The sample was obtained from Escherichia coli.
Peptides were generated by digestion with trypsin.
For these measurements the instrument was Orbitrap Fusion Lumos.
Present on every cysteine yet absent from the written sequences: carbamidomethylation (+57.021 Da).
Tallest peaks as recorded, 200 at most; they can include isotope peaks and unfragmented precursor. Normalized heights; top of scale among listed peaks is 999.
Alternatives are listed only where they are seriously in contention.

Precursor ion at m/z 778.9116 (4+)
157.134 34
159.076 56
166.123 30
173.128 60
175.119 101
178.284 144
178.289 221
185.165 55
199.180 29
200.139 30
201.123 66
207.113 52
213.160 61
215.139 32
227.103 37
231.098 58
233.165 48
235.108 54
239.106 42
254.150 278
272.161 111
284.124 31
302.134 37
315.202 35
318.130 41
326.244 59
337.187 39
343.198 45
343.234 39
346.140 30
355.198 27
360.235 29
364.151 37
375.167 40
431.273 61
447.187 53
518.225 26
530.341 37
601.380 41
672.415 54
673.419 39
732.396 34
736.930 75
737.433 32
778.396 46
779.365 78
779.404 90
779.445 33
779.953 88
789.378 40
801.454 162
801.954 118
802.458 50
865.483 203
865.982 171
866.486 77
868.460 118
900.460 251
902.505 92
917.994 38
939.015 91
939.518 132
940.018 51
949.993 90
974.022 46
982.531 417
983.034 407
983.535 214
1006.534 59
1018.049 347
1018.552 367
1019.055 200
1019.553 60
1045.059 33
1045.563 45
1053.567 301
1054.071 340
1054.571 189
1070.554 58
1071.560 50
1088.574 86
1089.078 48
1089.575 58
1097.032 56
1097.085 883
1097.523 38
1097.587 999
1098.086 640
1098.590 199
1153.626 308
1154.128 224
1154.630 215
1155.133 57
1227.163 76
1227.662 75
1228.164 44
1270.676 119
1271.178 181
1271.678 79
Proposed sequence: ASLATESFISAASFQETTRVLTEAAVAGKR
Probability: 99%
Elemental formula: C135H222N38O46; Monoisotopic mass: 3111.6200 Da; Intensity explained: 82%; Backbone bonds with an ion: 21 of 29; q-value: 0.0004; Source protein: DNA-directed RNA polymerase subunit beta' (rpoC, P0A8T8); Position in protein: 1312-1341; Precursor neutral mass: 3111.617 Da; Residues whose order the peaks leave open: A1-S2, T5-E6, Q15-E16, T17-L21, G28-K29
Assignments: 175.12 [y1], 360.24 [y3], 431.27 [y4], 530.34 [y5], 601.38 [y6], 672.42 [y7], 801.45 [y8], 902.51 [y9], 736.93 [y14++], 865.48 [y16++], 939.02 [y17++], 982.53 [y18++], 1018.05 [y19++], 1053.57 [y20++], 1097.09 [y21++], 1153.63 [y22++], 1227.16 [y23++], 1270.68 [y24++], 159.08 [b2], 272.16 [b3], 343.20 [b4], 974.02 [y18-NH3++], 1045.06 [y20-NH3++], 1088.57 [y21-NH3++], 254.15 [b3-H2O], 789.38 [b8-H2O], 315.20 [a4], 173.13 [internal SL-CO], 185.17 [internal VL-CO], 201.12 [internal SL], 207.11 [internal SF-CO], 213.16 [internal VL], 215.14 [internal LT], 231.10 [internal TE], 235.11 [internal SF], 284.12 [internal ATE-H2O], 302.13 [internal ATE], 318.13 [internal TES], 346.14 [internal ESF-H2O], 364.15 [internal ESF], 673.42 [y7 M+1], 737.43 [y14++ M+1], 802.46 [y8 M+1], 865.98 [y16++ M+1], 866.49 [y16++ M+2], 939.52 [y17++ M+1], 940.02 [y17++ M+2], 983.03 [y18++ M+1], 983.54 [y18++ M+2], 1018.55 [y19++ M+1], 1019.06 [y19++ M+2], 1019.55 [y19++ M+3], 1045.56 [y20-NH3++ M+1], 1054.07 [y20++ M+1], 1054.57 [y20++ M+2], 1089.08 [y21-NH3++ M+1], 1089.58 [y21-NH3++ M+2], 1097.59 [y21++ M+1], 1098.09 [y21++ M+2], 1098.59 [y21++ M+3], 1154.13 [y22++ M+1], 1154.63 [y22++ M+2], 1155.13 [y22++ M+3], 1227.66 [y23++ M+1], 1228.16 [y23++ M+2], 1271.18 [y24++ M+1], 1271.68 [y24++ M+2]